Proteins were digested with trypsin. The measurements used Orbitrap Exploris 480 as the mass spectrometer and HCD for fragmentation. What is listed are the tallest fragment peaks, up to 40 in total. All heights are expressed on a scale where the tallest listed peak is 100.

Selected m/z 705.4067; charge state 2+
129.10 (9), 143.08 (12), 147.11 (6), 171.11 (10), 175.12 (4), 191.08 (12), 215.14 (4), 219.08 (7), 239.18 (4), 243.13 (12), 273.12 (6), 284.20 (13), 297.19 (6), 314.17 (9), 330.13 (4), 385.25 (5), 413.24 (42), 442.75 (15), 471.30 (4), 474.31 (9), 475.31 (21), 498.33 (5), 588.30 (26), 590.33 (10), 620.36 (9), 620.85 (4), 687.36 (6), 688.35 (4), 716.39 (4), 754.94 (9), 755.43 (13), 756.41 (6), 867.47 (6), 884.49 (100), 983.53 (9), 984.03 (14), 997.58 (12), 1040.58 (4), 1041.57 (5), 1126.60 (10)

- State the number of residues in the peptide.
  It contains 13 residues.

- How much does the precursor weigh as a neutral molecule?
  With 1.00728 as the proton mass, (m/z − 1.00728) × 2 = 1408.799 Da.

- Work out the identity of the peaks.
  147.11 -> y1 +K, 588.30 -> y5, 716.39 -> y6 +K, 884.49 -> y8 +PA, 442.75 -> y8++, 997.58 -> y9 +I, 620.36 -> y11++ +IE, 171.11 -> b2 +VA, 284.20 -> b3 +I, 413.24 -> b4 +E, 129.10 -> y1-H2O, 867.47 -> y8-NH3, 385.25 -> a4, 215.14 -> int(IE-CO), 243.13 -> int(IE), 297.19 -> int(PAK), 314.17 -> int(AIE)

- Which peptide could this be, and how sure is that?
  VAIEIPAKPENTK
Assignment confidence: 99%

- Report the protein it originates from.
  Riboflavin biosynthesis protein RibBA (ribBA, A0A8S0WGE8), residues 371 to 383.

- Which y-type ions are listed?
  y1, y5, y6, y8, y9 and y11.